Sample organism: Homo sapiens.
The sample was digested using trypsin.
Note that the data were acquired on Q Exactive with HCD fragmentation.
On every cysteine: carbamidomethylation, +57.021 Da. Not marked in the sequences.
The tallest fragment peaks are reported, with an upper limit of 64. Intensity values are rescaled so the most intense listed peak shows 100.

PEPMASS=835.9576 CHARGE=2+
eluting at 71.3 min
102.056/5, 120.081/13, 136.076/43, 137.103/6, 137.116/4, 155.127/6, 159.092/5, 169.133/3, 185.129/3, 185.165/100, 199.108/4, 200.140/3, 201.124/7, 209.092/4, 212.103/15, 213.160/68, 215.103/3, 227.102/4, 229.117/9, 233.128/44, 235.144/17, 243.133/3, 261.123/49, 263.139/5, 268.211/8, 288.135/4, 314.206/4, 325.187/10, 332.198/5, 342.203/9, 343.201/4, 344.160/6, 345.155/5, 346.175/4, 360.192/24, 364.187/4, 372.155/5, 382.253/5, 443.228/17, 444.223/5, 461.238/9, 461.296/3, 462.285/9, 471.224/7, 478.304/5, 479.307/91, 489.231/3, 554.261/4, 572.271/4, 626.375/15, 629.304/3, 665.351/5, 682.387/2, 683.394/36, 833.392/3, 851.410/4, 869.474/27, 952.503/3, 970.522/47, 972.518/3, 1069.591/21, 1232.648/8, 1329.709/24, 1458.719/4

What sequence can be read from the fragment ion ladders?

With a charge of 2+, the precursor at m/z 835.9576 amounts to 1669.901 Da as a neutral molecule.

y ladder as read from the C-terminus, with water plus a proton (19.018) as the base:
y1 155.127: +136.109 = K(+8.01)
y2 268.211: +113.084 = L/I
y3 382.253: +114.042 = N
y4 479.307: +97.054 = P
y5 626.375: +147.068 = F
y6 683.394: +57.019 = G
y7 869.474: +186.080 = W
y8 970.522: +101.048 = T
y9 1069.591: +99.069 = V
y10 1232.648: +163.057 = Y
y11 1329.709: +97.061 = P
Taking the last y ion from MH+ leaves 341.20 = a stretch that the mass alone does not identify

Reading from the N-terminal end, the b series starts at a proton (1.007):
b2 213.160: +212.153 = possibly L/I + V (order not shown)
b3 342.203: +129.043 = E

That gives [212.153]EPYVTWGFPNLK[+8.0142]; these steps do not settle the rest. Each L may be isoleucine.

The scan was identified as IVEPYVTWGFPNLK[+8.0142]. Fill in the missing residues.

IV accounts for the 212.153 gap (calc. 212.152).
Peptide mass: 1669.896 Da (calculated).

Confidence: 99%
Peaks accounted for: immonium E (102.06); immonium F (120.08); immonium Y (136.08); y1-H2O+ (137.12); y1+ (155.13); immonium W (159.09); a2+ (185.17); int. EP-CO (199.11); int. VT (201.12); int. EP-H2O (209.09); int. PN (212.10); b2+ (213.16); int. EP (227.10); int. VE (229.12); int. PY-CO (233.13); int. YV-CO (235.14); int. PY (261.12); int. YV (263.14); y2+ (268.21); int. TW (288.14); a3+ (314.21); int. PNL (325.19); b3+ (342.20); int. TWG (345.16); int. YVT-H2O (346.18); int. PYV (360.19); int. YVT (364.19); y3+ (382.25); int. VTWG (444.22); int. PYVT (461.24); y4-H2O+ (461.30); y4-NH3+ (462.29); y4+ (479.31); int. VEPY (489.23); y5+ (626.38); y11++ (665.35); y6+ (683.39); y7+ (869.47); y8-H2O+ (952.50); y8+ (970.52); y9+ (1069.59); y10+ (1232.65); y11+ (1329.71)